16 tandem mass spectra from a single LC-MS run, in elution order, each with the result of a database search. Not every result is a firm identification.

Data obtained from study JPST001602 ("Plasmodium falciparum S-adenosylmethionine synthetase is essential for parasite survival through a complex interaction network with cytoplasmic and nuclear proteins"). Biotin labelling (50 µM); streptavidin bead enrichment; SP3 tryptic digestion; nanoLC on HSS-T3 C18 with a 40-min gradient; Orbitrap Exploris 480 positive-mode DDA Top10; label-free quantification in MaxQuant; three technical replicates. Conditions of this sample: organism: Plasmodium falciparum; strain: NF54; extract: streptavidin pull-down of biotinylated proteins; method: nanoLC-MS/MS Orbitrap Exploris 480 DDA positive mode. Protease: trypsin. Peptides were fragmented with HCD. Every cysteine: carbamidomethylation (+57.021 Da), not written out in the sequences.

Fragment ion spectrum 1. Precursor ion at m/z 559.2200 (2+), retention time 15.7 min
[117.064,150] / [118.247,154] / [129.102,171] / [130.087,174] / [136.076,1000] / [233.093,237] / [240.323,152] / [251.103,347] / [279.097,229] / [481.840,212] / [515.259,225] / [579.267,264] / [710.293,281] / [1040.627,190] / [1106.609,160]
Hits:
1. YDEMADAM[Oxidation]R, probability 0.55
2. YDEM[Oxidation]ADAMR, probability 0.30
The fragments leave the site open.
Annotated peaks, taking the likeliest candidate: 136.076 is immonium Y; 251.103 is a2; 279.097 is b2; 515.259 is y5-CH4SO; 579.267 is y5; 710.293 is y6

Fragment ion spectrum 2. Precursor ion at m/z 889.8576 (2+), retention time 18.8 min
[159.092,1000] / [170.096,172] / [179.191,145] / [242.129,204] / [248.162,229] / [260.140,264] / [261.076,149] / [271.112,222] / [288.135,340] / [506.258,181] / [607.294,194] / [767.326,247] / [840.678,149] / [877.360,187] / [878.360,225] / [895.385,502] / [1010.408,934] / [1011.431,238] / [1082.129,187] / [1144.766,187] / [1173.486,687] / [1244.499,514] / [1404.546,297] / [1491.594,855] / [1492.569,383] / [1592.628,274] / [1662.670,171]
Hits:
1. WTSCAYDQCTEETK, probability 0.99
Theoretical neutral mass: 1777.6924 Da; Mass error: +4.7 ppm
Annotated peaks: 159.092 is immonium W; 248.162 is y2; 260.140 is a2; 288.135 is b2; 607.294 is y5; 767.326 is y6; 878.360 is y7-NH3; 895.385 is y7; 1010.408 is y8; 1173.486 is y9; 1404.546 is y11; 1592.628 is y13

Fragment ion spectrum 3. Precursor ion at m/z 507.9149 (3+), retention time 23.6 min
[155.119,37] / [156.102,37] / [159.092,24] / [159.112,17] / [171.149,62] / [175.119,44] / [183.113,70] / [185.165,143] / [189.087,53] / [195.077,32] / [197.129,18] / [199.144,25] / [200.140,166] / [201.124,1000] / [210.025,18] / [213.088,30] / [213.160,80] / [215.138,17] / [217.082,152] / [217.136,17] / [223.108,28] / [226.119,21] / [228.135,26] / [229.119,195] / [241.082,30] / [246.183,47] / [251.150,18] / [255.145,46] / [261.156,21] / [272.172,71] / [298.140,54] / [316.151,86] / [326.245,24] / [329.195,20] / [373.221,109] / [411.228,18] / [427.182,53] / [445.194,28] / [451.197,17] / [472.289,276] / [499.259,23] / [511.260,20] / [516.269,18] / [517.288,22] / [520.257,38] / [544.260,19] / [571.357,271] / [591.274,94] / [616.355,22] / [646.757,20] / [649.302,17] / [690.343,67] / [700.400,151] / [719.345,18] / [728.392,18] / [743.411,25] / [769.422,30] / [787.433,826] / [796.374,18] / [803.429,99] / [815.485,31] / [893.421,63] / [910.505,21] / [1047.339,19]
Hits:
1. EEELKPFEMQNK, probability 0.90
Theoretical neutral mass: 1520.7181 Da; Mass error: +3.1 ppm
Annotated peaks: 241.082 is b2-H2O; 261.156 is y2; 316.151 is y5-H2O^2; 511.260 is y8^2; 520.257 is y4; 649.302 is y5; 796.374 is y6; 893.421 is y7
Probably co-isolated: DISEVVTPR [z=2] - 175.119 is y1; 229.119 is b2; 272.172 is y2; 373.221 is y3; 445.194 is b4; 472.289 is y4; 544.260 is b5; 571.357 is y5; 700.400 is y6; 787.433 is y7

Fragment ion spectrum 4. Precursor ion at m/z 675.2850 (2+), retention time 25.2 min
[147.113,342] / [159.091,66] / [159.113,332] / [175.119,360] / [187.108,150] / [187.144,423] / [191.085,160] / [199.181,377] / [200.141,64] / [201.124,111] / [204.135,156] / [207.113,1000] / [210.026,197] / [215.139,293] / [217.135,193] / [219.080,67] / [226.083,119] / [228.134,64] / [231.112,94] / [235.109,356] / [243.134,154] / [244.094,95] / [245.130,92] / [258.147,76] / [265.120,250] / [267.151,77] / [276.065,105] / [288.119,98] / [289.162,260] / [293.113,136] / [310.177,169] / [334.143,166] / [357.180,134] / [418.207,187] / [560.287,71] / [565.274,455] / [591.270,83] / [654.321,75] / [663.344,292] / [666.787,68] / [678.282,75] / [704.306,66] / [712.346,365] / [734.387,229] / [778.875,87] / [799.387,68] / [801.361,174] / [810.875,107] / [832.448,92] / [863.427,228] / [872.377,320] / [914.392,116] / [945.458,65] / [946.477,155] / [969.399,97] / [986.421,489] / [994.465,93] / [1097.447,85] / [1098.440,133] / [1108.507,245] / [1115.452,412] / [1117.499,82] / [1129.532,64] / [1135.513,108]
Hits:
1. AYENCFFENR, probability 0.99
Theoretical neutral mass: 1348.5506 Da; Mass error: +3.6 ppm
Annotated peaks: 175.119 is y1; 207.113 is a2; 235.109 is b2; 289.162 is y2; 418.207 is y3; 565.274 is y4; 712.346 is y5; 872.377 is y6; 969.399 is y7-NH3; 986.421 is y7; 1097.447 is y8-H2O; 1098.440 is y8-NH3; 1115.452 is y8
Probably co-isolated: IENMEAPIYDR [z=2] - 243.134 is b2; 357.180 is b3; 663.344 is y5; 734.387 is y6; 863.427 is y7; 994.465 is y8; 1108.507 is y9

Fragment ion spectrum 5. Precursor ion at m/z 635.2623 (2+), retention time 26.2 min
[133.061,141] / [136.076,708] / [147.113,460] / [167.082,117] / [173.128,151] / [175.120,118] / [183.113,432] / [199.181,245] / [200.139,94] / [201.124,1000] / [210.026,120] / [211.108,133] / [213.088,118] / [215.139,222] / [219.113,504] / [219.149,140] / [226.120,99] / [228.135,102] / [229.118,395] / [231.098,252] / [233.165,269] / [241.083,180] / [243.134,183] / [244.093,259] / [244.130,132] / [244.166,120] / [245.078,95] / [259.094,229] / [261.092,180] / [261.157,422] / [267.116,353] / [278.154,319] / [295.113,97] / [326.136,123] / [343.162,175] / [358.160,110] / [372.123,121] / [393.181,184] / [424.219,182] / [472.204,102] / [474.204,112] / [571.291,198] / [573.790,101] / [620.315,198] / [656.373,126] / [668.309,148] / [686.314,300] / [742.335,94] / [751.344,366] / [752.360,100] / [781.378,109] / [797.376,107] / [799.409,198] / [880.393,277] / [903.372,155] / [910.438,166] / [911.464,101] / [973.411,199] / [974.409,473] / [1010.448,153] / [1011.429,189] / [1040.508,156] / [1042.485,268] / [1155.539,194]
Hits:
1. EEMEMNIDMK, probability 0.99
Theoretical neutral mass: 1268.5087 Da; Mass error: +1.1 ppm
Annotated peaks: 147.113 is y1; 231.098 is a2; 241.083 is b2-H2O; 259.094 is b2; 278.154 is y2; 343.162 is int NID; 372.123 is b3-H2O; 393.181 is y3; 474.204 is int MNID; 620.315 is y5; 751.344 is y6; 880.393 is y7; 1011.429 is y8
Probably co-isolated: EVDQLDFYNK [z=2] - 229.118 is b2; 261.157 is y2; 424.219 is y3; 472.204 is b4; 571.291 is y4; 686.314 is y5; 1010.448 is b8; 1042.485 is y8

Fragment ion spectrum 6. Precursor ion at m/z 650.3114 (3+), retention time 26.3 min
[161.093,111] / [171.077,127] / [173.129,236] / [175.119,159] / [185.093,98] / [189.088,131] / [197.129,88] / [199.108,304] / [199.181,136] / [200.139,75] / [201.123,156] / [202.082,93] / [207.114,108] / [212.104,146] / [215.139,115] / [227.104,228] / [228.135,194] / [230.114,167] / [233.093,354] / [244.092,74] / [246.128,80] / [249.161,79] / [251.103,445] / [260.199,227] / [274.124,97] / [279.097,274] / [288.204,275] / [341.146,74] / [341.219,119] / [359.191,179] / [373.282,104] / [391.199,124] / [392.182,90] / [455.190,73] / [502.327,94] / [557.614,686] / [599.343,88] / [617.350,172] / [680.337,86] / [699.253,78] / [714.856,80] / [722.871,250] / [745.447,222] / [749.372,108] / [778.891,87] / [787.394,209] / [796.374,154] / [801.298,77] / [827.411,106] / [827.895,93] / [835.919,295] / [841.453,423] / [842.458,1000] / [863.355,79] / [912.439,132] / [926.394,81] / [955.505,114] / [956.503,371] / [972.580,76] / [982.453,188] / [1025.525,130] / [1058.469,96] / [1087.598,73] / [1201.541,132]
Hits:
1. YDPENNEDNIKDELLK, probability 0.99
Theoretical neutral mass: 1947.9062 Da; Mass error: +3.2 ppm
Annotated peaks: 251.103 is a2; 260.199 is y2; 279.097 is b2; 341.146 is int PEN; 373.282 is y3; 455.190 is int PENN; 502.327 is y4; 557.614 is y14^3; 599.343 is y5-H2O; 617.350 is y5; 722.871 is y12^2; 745.447 is y6; 787.394 is y13^2; 827.411 is y14-NH3^2; 835.919 is y14^2; 972.580 is y8; 1087.598 is y9

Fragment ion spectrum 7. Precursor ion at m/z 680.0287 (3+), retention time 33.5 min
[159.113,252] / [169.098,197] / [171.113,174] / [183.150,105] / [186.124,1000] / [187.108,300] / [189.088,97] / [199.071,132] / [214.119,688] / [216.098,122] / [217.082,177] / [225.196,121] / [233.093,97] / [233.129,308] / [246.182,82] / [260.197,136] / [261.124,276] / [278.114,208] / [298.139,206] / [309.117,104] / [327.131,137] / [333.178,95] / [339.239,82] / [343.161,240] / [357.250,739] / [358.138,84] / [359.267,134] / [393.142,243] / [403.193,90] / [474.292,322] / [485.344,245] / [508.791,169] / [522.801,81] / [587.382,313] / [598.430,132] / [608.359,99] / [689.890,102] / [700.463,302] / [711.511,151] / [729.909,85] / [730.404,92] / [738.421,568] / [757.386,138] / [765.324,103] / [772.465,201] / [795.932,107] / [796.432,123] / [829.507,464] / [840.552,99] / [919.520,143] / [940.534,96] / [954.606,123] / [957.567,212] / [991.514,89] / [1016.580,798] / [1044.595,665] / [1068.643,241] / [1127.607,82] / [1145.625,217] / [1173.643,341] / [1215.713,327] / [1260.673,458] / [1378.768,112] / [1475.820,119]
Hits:
1. GLYNDPYFNNEIIKPLK, probability 0.99
Theoretical neutral mass: 2037.0571 Da; Mass error: +3.5 ppm
Annotated peaks: 171.113 is b2; 260.197 is y2; 327.131 is int NDP; 339.239 is y3-H2O; 357.250 is y3; 358.138 is int NNE; 393.142 is int YND; 485.344 is y4; 598.430 is y5; 608.359 is y10^2; 689.890 is y11^2; 711.511 is y6; 729.909 is y12-NH3^2; 738.421 is y12^2; 765.324 is int PYFNNE; 795.932 is y13^2; 796.432 is y13^2+i; 840.552 is y7; 954.606 is y8; 1068.643 is y9; 1215.713 is y10; 1378.768 is y11; 1475.820 is y12

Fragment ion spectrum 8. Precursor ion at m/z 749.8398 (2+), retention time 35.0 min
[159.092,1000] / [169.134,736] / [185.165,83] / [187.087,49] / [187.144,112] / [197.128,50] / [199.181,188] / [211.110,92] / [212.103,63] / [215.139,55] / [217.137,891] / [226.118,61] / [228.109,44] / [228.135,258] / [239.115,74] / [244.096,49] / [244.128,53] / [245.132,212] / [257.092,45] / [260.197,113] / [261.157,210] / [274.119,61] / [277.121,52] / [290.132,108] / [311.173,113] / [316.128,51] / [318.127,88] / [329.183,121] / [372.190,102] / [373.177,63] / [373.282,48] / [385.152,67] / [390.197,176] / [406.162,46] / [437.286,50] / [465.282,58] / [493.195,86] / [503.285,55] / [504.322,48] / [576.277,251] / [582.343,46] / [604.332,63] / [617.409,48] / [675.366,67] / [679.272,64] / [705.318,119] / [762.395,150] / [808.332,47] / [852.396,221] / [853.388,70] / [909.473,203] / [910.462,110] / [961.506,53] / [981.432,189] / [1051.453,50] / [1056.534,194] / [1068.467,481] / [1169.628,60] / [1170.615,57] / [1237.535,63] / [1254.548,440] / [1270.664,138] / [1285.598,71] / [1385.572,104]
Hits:
1. IMWSEFEWENK, probability 0.99
Theoretical neutral mass: 1497.6599 Da; Mass error: +3.5 ppm
Annotated peaks: 159.092 is immonium W; 217.137 is a2; 244.128 is y2-NH3; 245.132 is b2; 261.157 is y2; 274.119 is int WS; 277.121 is int EF; 290.132 is int MW-CO; 316.128 is int EW; 318.127 is int MW; 372.190 is y3-H2O; 373.177 is y3-NH3; 390.197 is y3; 406.162 is int EFE; 493.195 is int SEFE; 576.277 is y4; 705.318 is y5; 852.396 is y6; 981.432 is y7; 1051.453 is y8-NH3; 1068.467 is y8; 1237.535 is y9-NH3; 1254.548 is y9; 1385.572 is y10

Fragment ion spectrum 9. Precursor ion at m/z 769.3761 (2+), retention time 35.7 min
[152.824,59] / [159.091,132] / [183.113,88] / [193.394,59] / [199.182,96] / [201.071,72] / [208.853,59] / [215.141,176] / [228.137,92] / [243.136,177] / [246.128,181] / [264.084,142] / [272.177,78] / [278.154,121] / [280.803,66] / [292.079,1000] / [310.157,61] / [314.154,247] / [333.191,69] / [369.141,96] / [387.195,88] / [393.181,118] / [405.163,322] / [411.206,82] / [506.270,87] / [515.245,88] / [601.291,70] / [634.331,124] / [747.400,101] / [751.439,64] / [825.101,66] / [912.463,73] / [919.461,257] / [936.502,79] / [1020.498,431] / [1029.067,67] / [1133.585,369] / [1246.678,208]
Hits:
1. MCILTGDIQIDMK, probability 0.99
Theoretical neutral mass: 1536.7350 Da; Mass error: +1.7 ppm
Annotated peaks: 215.141 is int LT; 264.084 is a2; 278.154 is y2; 292.079 is b2; 393.181 is y3; 405.163 is b3; 506.270 is y4; 601.291 is b5-H2O; 634.331 is y5; 747.400 is y6; 919.461 is y8; 1020.498 is y9; 1133.585 is y10; 1246.678 is y11

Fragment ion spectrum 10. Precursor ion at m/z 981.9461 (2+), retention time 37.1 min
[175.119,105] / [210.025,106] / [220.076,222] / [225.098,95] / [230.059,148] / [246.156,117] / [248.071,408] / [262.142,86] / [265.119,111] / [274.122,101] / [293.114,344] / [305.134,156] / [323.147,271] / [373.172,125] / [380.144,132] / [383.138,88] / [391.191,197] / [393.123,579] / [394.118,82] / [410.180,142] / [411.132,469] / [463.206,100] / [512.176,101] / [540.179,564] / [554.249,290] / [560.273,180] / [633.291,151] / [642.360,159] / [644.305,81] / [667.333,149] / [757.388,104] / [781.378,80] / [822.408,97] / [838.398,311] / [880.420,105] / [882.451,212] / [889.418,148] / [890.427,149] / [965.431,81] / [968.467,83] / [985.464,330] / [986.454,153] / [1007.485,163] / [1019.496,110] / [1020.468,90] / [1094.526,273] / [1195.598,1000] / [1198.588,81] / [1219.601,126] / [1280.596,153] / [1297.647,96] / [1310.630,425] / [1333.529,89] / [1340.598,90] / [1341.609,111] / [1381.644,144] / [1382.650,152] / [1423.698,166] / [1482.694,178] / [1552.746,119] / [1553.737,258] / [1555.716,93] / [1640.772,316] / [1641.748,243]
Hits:
1. CSYEIDPLFGNIYEDK, probability 0.99
Theoretical neutral mass: 1961.8717 Da; Mass error: +3.0 ppm
Annotated peaks: 220.076 is a2; 230.059 is b2-H2O; 248.071 is b2; 262.142 is y2; 265.119 is int YE-CO; 293.114 is int YE; 373.172 is y3-H2O; 380.144 is int SYE; 383.138 is a3; 393.123 is b3-H2O; 411.132 is b3; 540.179 is b4; 554.249 is y4; 642.360 is int PLFGNI; 667.333 is y5; 781.378 is y6; 838.398 is y7; 985.464 is y8; 1195.598 is y10; 1310.630 is y11; 1423.698 is y12; 1552.746 is y13

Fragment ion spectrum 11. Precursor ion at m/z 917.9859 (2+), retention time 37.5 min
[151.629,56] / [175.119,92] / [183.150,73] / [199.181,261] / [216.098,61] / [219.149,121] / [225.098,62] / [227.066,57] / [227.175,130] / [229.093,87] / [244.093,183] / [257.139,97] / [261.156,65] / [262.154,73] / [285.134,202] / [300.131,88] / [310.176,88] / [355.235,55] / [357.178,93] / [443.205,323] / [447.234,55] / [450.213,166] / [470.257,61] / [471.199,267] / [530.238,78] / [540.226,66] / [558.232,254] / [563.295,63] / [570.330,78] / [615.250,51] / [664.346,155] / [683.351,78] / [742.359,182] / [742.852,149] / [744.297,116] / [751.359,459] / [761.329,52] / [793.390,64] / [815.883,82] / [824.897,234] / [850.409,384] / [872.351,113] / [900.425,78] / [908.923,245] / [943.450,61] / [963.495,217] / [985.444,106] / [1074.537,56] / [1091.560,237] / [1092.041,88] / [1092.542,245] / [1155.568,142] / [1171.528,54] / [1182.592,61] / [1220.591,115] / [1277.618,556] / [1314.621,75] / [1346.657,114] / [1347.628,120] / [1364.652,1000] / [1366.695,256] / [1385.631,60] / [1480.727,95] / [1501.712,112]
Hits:
1. LLQDPIDENNLFLYK, probability 0.90
Theoretical neutral mass: 1833.9513 Da; Mass error: +3.3 ppm
Annotated peaks: 199.181 is a2; 227.175 is b2; 310.176 is y2; 355.235 is b3; 470.257 is b4; 570.330 is y4; 683.351 is y11^2; 1155.568 is y9; 1480.727 is y12

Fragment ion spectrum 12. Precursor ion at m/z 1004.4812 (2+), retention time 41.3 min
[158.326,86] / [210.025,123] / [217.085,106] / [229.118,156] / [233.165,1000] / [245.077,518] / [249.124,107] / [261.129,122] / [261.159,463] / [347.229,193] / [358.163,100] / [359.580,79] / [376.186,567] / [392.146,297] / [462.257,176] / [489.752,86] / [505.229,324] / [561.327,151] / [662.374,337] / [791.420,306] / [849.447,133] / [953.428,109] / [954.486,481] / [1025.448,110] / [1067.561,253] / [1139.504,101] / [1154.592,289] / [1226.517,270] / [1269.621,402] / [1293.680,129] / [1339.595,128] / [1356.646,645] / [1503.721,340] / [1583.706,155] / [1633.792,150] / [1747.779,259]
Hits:
1. FLDEFSDSLYETVDSIK, probability 0.99
Theoretical neutral mass: 2006.9361 Da; Mass error: +5.9 ppm
Annotated peaks: 229.118 is int LD; 233.165 is a2; 245.077 is int DE; 261.159 is b2; 347.229 is y3; 358.163 is int LDE; 376.186 is b3; 392.146 is int DEF; 462.257 is y4; 505.229 is b4; 561.327 is y5; 662.374 is y6; 791.420 is y7; 954.486 is y8; 1067.561 is y9; 1154.592 is y10; 1269.621 is y11; 1356.646 is y12; 1503.721 is y13; 1747.779 is y15

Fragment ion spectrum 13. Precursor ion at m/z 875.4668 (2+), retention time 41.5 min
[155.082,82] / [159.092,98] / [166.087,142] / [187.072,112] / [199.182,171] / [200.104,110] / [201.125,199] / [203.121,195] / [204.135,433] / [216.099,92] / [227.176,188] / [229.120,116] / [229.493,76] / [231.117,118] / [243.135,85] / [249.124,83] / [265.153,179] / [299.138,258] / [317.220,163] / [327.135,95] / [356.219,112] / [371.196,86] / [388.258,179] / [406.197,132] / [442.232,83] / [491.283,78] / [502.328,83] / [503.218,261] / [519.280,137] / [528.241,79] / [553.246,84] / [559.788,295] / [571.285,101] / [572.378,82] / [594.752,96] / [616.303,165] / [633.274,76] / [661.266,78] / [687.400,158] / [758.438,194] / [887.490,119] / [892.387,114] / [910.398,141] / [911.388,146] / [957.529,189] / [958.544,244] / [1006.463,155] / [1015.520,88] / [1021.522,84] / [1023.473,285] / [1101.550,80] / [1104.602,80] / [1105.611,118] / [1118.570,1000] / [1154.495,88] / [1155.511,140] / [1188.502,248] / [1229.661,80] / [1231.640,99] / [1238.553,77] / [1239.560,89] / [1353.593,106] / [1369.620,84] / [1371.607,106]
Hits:
1. IIEYLPPICESFLR, probability 0.90
Theoretical neutral mass: 1748.9171 Da; Mass error: +1.1 ppm
Annotated peaks: 199.182 is a2; 227.176 is b2; 356.219 is b3; 406.197 is int IEY; 491.283 is a4; 519.280 is b4; 559.788 is y9^2; 1021.522 is y8; 1101.550 is y9-NH3; 1118.570 is y9; 1231.640 is y10
Probably co-isolated: EVVSNHDELMTNFFAQADALAIGK [z=3] - 204.135 is y2; 229.120 is b2; 317.220 is y3; 388.258 is y4; 572.378 is y6; 687.400 is y7; 758.438 is y8; 1023.473 is b9; 1104.602 is y11

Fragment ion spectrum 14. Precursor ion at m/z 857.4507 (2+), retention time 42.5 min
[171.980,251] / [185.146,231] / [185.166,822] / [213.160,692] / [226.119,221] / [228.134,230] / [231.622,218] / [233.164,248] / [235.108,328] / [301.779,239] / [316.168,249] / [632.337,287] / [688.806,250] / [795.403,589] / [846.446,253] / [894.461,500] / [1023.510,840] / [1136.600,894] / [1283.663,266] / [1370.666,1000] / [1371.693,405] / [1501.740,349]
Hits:
1. VLMSFLEVYNETIR, probability 0.99
Theoretical neutral mass: 1712.8807 Da; Mass error: +3.6 ppm
Annotated peaks: 185.166 is a2; 213.160 is b2; 235.108 is int SF; 632.337 is y5; 795.403 is y6; 894.461 is y7; 1023.510 is y8; 1136.600 is y9; 1283.663 is y10; 1501.740 is y12

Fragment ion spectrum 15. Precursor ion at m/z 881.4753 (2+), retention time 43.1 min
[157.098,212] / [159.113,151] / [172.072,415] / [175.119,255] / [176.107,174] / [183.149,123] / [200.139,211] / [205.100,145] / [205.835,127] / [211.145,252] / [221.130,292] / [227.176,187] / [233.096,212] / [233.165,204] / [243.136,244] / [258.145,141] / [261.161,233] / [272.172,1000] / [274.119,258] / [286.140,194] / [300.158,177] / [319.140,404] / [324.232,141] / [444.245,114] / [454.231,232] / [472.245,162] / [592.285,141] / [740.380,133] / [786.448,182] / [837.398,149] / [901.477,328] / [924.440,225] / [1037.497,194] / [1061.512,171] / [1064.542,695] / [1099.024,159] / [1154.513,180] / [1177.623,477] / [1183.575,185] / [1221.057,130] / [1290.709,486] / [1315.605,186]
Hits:
1. SVDGLIIYDILQEQR, probability 0.90
Theoretical neutral mass: 1760.9309 Da; Mass error: +2.9 ppm
Annotated peaks: 159.113 is a2; 175.119 is y1; 286.140 is int DGL; 444.245 is a5; 454.231 is b5-H2O; 472.245 is b5; 786.448 is y6; 901.477 is y7; 1064.542 is y8; 1177.623 is y9; 1290.709 is y10

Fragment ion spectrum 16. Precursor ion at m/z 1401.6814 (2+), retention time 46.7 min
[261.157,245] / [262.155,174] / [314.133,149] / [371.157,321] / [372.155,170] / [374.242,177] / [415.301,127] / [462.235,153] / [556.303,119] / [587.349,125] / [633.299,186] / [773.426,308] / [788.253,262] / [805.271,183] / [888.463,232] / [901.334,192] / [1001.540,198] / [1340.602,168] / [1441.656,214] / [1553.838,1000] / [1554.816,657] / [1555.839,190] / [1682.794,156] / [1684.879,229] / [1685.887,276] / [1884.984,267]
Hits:
1. NTGECNEISLMPINDLIDWNVINK, probability 0.90
Theoretical neutral mass: 2801.3364 Da; Mass error: +4.2 ppm
Annotated peaks: 261.157 is y2; 374.242 is y3; 587.349 is y5; 773.426 is y6; 788.253 is b7-NH3; 805.271 is b7; 888.463 is y7; 901.334 is b8-NH3; 1001.540 is y8; 1441.656 is b13-H2O; 1553.838 is y13; 1684.879 is y14; 1685.887 is y14+i; 1884.984 is y16